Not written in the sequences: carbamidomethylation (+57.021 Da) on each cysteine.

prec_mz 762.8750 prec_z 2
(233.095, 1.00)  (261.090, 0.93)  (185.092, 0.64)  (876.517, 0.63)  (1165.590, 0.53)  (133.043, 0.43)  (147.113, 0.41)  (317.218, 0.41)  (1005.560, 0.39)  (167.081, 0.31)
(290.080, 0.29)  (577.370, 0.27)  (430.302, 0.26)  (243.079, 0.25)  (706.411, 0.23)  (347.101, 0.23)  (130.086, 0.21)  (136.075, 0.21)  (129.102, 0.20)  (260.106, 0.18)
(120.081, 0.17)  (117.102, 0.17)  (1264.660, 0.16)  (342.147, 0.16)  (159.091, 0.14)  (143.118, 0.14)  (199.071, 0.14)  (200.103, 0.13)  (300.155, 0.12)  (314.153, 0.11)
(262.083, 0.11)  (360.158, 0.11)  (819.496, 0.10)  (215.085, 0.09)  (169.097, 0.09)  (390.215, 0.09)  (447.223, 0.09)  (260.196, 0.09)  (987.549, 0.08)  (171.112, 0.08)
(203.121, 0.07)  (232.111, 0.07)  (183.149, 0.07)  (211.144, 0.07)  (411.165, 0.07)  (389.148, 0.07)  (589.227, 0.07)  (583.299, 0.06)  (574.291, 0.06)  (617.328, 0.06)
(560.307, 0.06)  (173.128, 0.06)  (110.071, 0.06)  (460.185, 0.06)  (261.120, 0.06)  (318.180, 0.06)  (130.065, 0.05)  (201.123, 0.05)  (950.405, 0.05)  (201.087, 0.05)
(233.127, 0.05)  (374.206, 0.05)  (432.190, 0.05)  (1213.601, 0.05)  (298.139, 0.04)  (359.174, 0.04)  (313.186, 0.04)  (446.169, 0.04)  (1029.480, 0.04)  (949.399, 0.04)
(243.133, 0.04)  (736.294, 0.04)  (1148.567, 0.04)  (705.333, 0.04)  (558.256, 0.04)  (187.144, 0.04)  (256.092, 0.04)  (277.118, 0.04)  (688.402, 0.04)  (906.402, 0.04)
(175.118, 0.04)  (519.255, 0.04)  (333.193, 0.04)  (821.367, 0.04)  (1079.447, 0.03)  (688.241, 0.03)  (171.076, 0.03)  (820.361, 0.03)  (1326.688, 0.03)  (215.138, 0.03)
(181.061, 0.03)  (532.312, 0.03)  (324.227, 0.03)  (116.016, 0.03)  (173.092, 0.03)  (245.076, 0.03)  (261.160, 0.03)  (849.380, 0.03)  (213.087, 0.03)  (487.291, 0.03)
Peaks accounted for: 147.113 is y1 +K, 260.196 is y2 +I, 317.218 is y3 +G, 430.302 is y4 +L, 577.370 is y5 +F, 706.411 is y6 +E, 819.496 is y7 +L, 876.517 is y8 +G, 1005.560 is y9 +E, 1165.590 is y10 +C, 583.299 is y10²⁺, 1264.660 is y11 +V, 261.090 is b2 +EM, 360.158 is b3 +V, 129.102 is y1-H2O, 130.086 is y1-NH3, 688.402 is y6-H2O, 987.549 is y9-H2O, 1148.567 is y10-NH3, 574.291 is y10-H2O²⁺, 243.079 is b2-H2O, 342.147 is b3-H2O, 688.241 is b6-H2O, 233.095 is a2, 143.118 is internal GL-CO, 171.112 is internal GL, 215.138 is internal LE-CO, 232.111 is internal VC-CO, 243.133 is internal LE, 260.106 is internal VC, 261.160 is internal FL, 262.083 is internal CE-CO, 277.118 is internal EF, 290.080 is internal CE, 300.155 is internal EGL, 318.180 is internal FLG, 347.101 is internal CEG, 389.148 is internal VCE, 446.169 is internal VCEG, 447.223 is internal GLEF, 460.185 is internal CEGL, 120.081 is imm(F), 133.043 is imm(C(cam))
Assignment: EMVCEGLEFLGIK
Chance of being right: 99%
Alternative assignments: -
Formula: C67H109N15O21S2 | Theoretical neutral mass: 1523.7364 Da | Mass error: -0.6 ppm | Matched intensity: 68% | Source protein: Acetate kinase (ackA, B5Y7W0) | Protein positions: 342-354 | Organism: Coprothermobacter proteolyticus | Neutral mass: 1523.735 Da | Order not shown by the fragments: E1-M2
Probable co-eluting peptide: YPIISIEDGM(+15.99)AEEDWEGWK/3 at m/z 762.01, with 261.120 is b2, 333.193 is y2, 374.206 is b3, 390.215 is y3, 487.291 is b4, 519.255 is y4, 705.333 is y5, 820.361 is y6, 949.399 is y7

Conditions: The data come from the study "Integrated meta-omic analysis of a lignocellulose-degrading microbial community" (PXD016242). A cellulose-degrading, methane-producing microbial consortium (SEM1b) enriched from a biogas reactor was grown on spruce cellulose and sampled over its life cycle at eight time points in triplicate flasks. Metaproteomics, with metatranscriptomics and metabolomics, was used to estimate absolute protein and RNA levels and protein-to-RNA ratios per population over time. Conditions of this sample: organism: SEM1b microbial consortium (Ruminiclostridium thermocellum, Coprothermobacter proteolyticus, Methanothermobacter thermautotrophicus and others); material: cells from culture; medium: spruce cellulose medium; time: 18 h. The protease used was trypsin. Instrument: Q Exactive (fragmentation by HCD).